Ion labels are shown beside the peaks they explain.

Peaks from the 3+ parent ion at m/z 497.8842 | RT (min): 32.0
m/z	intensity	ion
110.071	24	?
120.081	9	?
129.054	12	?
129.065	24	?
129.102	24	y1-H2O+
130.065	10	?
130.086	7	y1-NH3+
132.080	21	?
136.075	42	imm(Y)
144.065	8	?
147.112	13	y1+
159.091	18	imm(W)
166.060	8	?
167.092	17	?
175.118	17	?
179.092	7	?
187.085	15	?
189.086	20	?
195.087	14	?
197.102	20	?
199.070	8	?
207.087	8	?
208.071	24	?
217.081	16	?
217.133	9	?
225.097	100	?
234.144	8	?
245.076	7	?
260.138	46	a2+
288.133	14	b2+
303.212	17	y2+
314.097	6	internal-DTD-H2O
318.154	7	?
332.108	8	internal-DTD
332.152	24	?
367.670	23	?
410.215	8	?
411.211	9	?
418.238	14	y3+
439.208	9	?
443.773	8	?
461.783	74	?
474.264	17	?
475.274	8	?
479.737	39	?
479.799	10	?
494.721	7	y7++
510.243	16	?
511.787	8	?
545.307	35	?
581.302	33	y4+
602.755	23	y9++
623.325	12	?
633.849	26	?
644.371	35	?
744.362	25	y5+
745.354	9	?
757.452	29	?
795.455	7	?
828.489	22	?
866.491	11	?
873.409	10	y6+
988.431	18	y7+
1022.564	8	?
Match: TWDTDEYYDRK (prob. 99%)
Modifications: none; Elemental formula: C66H90N16O24; Theoretical neutral mass: 1490.6314 Da; Precursor mass error: -0.4 ppm; Explained intensity: 28%; Cleavages seen: 8 of 10; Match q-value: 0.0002; Order taken from the database: T1-W2, D3-T4

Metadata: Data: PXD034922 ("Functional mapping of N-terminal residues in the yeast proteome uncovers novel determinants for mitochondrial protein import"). The biological material was derived from Saccharomyces cerevisiae. Digestion: trypsin. Acquisition: HCD on Q Exactive.